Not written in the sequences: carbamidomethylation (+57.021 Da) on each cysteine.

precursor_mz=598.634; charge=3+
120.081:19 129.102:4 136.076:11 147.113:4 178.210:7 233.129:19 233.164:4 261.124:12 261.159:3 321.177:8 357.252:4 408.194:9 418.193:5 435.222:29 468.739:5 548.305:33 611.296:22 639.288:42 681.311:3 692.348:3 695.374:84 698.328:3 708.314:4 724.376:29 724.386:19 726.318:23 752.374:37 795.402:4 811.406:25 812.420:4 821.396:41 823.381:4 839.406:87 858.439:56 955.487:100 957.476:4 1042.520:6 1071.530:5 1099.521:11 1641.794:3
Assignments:
y1 +K 147.11
y3 +SS 321.18
y4 +N 435.22
y5 +I 548.31
y6 +F 695.37
y7 +Y 858.44
y8 +P 955.49
y9 +S 1042.52
b5 639.29
b6 +I 752.37
b7 +S 839.41
b8++ +P 468.74
b9 +Y 1099.52
y1-H2O 129.10
y4-NH3 418.19
b7-H2O 821.40
a5 611.30
a6 724.38
a7 811.41
a9 1071.53
int PY-CO 233.13
int FI-CO 233.16
int PY 261.12
int FI 261.16
int PYF 408.19
F immonium 120.08
Y immonium 136.08
Leading candidate: FDRGYISPYFINSSK, 99%
Formula: C84H120N20O24; Monoisotopic mass: 1792.8784 Da; Intensity explained: 89%; Cleavages seen: 9 of 14; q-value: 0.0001; Observed mass: 1792.880 Da; Order not fixed by the main ion series: F1-Y5

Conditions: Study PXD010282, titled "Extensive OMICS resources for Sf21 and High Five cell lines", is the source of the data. Species in the dataset: Spodoptera frugiperda and Trichoplusia ni. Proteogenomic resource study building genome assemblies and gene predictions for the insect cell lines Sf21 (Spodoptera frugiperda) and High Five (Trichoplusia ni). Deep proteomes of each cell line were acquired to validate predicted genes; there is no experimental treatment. Conditions of this sample: strain: High Five; material: cells; extract: tryptic peptides, high pH reversed-phase prefractionated; method: MaxQuant Andromeda peak list, HCD FTMS. Peptides were produced with trypsin as the protease. Peaks come from MaxQuant's processed lists, in which most multiply charged fragments are given as 1+.